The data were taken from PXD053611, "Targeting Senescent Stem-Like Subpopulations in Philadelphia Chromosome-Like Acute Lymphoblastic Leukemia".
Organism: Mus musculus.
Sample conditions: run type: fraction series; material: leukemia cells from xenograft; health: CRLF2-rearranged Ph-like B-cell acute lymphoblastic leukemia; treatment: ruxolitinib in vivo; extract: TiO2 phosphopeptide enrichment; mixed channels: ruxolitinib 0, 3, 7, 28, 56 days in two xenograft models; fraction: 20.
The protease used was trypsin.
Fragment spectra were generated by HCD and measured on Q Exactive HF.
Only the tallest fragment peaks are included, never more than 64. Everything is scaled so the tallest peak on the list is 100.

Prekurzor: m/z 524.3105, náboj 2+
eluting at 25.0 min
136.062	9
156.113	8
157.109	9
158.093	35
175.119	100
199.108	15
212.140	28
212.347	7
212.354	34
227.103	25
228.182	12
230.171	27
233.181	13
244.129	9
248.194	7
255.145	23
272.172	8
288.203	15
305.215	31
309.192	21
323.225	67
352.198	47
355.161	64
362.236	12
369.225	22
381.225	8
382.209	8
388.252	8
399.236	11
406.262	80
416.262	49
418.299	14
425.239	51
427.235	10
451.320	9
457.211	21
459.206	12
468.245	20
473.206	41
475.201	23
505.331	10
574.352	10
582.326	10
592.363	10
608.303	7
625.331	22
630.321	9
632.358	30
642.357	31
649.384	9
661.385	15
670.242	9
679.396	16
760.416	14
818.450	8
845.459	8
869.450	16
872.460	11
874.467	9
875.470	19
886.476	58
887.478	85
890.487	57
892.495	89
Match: [TMTpro]-LSSSPPR
Confidence in the match: very high
Also possible: none found
Modifications: a TMTpro tag on the N-terminus
Formula: C39[13C]7H79N11[15N]2O14
Monoisotopic mass: 1046.6045 Da
Precursor error: +1.9 ppm
Intensity explained: 23%
Cleavages seen: 6 of 6
Measured neutral mass: 1046.606 Da
Peak labels: 157.109 [y1-H2O], 158.093 [y1-NH3], 175.119 [y1], 255.145 [y2-NH3], 272.172 [y2], 305.215 [whole tag], 352.198 [y3-NH3], 369.225 [y3], 418.299 [b1], 505.331 [b2], 574.352 [b3-H2O], 592.363 [b3], 630.321 [y6], 661.385 [b4-H2O], 679.396 [b4]